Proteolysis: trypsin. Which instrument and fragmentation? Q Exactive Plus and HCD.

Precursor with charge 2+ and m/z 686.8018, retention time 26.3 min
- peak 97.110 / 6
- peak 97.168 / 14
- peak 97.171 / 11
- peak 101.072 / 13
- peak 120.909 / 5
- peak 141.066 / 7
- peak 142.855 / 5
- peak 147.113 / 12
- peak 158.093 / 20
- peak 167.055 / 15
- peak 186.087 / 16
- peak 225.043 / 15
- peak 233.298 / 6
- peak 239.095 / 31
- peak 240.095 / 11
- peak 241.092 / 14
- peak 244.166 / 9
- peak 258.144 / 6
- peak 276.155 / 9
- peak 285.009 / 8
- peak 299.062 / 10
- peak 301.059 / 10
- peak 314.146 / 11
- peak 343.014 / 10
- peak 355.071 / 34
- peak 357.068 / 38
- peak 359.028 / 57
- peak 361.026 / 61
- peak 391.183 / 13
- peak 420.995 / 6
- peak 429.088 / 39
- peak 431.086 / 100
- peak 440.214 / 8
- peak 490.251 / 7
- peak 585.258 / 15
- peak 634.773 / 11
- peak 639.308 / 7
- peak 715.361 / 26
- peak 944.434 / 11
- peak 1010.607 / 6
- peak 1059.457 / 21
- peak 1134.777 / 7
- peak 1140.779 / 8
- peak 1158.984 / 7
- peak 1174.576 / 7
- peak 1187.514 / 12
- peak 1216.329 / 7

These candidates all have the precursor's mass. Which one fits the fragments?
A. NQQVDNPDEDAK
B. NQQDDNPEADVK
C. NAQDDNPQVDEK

The answer is C, NAQDDNPQVDEK.

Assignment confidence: 0.99
Labelled peaks:
715.361  y6
1059.457  y9
158.093  a2
186.087  b2
585.258  y10-H2O(2+)
101.072  immonium Q
391.183  y3
147.113  y1
1187.514  y10
314.146  b3
944.434  y8
276.155  y2
440.214  int. PQVD
490.251  y4
258.144  y2-H2O